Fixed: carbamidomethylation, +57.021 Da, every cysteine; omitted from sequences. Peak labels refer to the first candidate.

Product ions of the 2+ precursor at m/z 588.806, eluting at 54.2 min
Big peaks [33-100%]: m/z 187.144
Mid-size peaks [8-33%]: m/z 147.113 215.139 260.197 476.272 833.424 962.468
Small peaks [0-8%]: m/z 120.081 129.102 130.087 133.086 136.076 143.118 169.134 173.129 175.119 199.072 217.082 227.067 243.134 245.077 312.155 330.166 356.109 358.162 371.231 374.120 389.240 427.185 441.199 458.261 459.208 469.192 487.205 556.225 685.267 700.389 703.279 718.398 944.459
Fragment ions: 147.113: y1+, 260.197: y2+, 389.240: y3+, 476.272: y4+, 718.398: y6+, 833.424: y7+, 962.468: y8+, 215.139: b2+, 459.208: b4+, 129.102: y1-H2O+, 130.087: y1-NH3+, 371.231: y3-H2O+, 458.261: y4-H2O+, 700.389: y6-H2O+, 944.459: y8-H2O+, 441.199: b4-H2O+, 187.144: a2+, 199.072: SE-H2O internal, 217.082: SE internal, 227.067: ED-H2O internal, 243.134: LE internal, 245.077: ED internal, 312.155: Q(deam)LS-H2O internal, 330.166: Q(deam)LS internal, 356.109: EDQ(deam)-H2O internal, 358.162: LED internal, 374.120: EDQ(deam) internal, 487.205: LEDQ(deam) internal
Candidates:
#1 TLEDQ(deam)LSEIK	tentative, 50%
#2 TLEDQ(deam)LSELK	tentative, 50%
Neutral mass: 1175.597 Da

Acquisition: Material from Homo sapiens was analysed. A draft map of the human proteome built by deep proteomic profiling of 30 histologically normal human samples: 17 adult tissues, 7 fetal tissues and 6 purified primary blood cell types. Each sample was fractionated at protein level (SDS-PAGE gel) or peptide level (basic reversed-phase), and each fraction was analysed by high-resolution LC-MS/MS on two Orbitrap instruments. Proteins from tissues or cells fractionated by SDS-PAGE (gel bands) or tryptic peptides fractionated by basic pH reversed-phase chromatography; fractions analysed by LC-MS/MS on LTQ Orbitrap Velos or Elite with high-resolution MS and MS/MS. Experimental condition: clinical group: histologically normal; time: adult; material: esophagus; extract: basic reversed-phase peptide fractionation; method: basic reversed-phase fractionation, LTQ Orbitrap Elite; fraction: 07. Protease used: trypsin. Fragmented using HCD.